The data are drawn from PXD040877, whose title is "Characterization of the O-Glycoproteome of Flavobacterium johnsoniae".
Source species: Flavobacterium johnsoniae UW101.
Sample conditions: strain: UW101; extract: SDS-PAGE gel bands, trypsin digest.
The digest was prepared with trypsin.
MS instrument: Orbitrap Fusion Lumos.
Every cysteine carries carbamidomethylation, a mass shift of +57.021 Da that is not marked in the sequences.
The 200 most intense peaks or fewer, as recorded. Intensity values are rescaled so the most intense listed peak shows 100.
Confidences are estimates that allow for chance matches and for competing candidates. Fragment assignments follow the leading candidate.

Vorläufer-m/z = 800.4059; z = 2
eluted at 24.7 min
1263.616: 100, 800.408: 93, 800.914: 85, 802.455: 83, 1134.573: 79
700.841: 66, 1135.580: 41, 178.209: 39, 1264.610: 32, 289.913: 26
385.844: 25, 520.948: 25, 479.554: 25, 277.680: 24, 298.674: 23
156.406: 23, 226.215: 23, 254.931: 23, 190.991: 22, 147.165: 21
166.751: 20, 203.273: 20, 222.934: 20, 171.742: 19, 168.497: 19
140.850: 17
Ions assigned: y12++ at 700.841, prec++ at 800.408, prec++ M+1 at 800.914, y7+ at 802.455, y10+ at 1134.573, y10+ M+1 at 1135.580, y11+ at 1263.616, y11+ M+1 at 1264.610
Sequence: KAHESMNPNGVIFR 90%
Chemical formula: C69H110N22O20S | Theoretical neutral mass: 1598.7987 Da | Precursor mass error: -0.9 ppm | Matched intensity: 58% | Bond coverage: 4 of 13 | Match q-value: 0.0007 | Protein: Uncharacterized protein (Fjoh_0752, A5FLY0) | Observed mass: 1598.797 Da | Residues the ladder does not order: K1-A2, S5-N7, P8-R14